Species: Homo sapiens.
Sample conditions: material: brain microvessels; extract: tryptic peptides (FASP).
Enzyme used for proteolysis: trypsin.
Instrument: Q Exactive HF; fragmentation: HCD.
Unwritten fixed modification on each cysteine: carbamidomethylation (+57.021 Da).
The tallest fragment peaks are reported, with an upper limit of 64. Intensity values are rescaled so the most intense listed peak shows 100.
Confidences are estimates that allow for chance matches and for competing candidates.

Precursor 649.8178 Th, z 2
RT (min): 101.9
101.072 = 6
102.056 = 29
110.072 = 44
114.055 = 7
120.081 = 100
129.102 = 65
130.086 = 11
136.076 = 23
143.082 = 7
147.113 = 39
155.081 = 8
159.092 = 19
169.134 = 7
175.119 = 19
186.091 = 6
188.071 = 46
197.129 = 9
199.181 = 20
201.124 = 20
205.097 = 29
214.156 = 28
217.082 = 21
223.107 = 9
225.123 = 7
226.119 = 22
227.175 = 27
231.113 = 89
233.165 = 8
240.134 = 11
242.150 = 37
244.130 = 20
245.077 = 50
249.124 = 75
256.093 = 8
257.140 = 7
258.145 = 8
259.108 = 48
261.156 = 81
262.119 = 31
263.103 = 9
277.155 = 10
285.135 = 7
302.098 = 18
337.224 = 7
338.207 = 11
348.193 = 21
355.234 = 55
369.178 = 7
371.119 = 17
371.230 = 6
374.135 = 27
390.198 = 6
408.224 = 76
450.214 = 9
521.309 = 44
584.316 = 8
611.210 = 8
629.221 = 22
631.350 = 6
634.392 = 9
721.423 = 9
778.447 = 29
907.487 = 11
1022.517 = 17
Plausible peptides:
1. EFDEGSIIFNK (prob. 0.99)
Mods: none | Elemental formula: C59H87N13O20 | Precursor mass error: +1.6 ppm | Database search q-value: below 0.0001 | From protein: ATP synthase F(1) complex subunit gamma, mitochondrial (ATP5F1C, P36542) | Location: 179-189 | Taxon: Homo sapiens | Residues whose order the peaks leave open: E1-F2
Matched peaks: {"102.056": "a(1)", "120.081": "imm F", "129.102": "y(1)-H2O", "130.086": "y(1)-NH3", "147.113": "y(1)", "199.181": "internal II-CO", "201.124": "internal SI", "217.082": "internal DE-CO", "227.175": "internal II", "240.134": "internal GSI-H2O", "244.130": "y(2)-NH3", "245.077": "internal DE", "249.124": "a(2)", "258.145": "internal GSI", "259.108": "b(2)-H2O", "261.156": "y(2)", "262.119": "internal FN", "263.103": "internal FD", "302.098": "internal DEG", "371.230": "internal GSII", "374.135": "b(3)-H2O", "408.224": "y(3)", "521.309": "y(4)", "634.392": "y(5)", "721.423": "y(6)", "778.447": "y(7)", "907.487": "y(8)", "1022.517": "y(9)"}